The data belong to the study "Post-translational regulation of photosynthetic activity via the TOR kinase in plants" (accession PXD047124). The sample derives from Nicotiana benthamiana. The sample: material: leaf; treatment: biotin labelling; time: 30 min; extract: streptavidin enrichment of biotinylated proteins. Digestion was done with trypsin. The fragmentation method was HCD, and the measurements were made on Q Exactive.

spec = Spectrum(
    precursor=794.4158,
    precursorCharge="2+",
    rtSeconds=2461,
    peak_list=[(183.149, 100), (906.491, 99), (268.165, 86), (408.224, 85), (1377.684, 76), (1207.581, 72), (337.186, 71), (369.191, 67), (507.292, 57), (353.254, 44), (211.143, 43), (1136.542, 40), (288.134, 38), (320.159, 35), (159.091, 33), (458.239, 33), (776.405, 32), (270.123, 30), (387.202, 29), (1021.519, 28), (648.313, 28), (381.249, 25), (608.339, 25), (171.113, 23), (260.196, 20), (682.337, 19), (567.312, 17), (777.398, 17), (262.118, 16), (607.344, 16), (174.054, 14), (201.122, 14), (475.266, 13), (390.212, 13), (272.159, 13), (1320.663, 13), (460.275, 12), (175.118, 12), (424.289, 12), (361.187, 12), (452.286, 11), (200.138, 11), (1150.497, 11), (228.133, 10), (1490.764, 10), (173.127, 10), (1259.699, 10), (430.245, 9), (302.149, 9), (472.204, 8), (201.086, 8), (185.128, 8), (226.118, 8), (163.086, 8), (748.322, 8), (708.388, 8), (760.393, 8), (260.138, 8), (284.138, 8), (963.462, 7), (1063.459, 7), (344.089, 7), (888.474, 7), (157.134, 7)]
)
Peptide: PLGLADDPTTFAELK
Match confidence: firm
Modified residues: none; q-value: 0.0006; Precursor neutral mass: 1586.817 Da; Specificity: one end was not made by the enzyme
Identified fragments:
y2 +LK: 260.20
y4 +AE: 460.28
y5 +F: 607.34
y6 +T: 708.39
y8 +PT: 906.49
y9 +D: 1021.52
y10 +D: 1136.54
y11 +A: 1207.58
y12 +L: 1320.66
y13 +G: 1377.68
y14 +L: 1490.76
b2 +PL: 211.14
b3 +G: 268.17
b4 +L: 381.25
b5 +A: 452.29
b6 +D: 567.31
b7 +D: 682.34
y8-H2O: 888.47
a2: 183.15
a4: 353.25
a5: 424.29
LA-CO internal: 157.13
LG internal: 171.11
LA internal: 185.13
AE internal: 201.09
TFA-H2O internal: 302.15
TFA internal: 320.16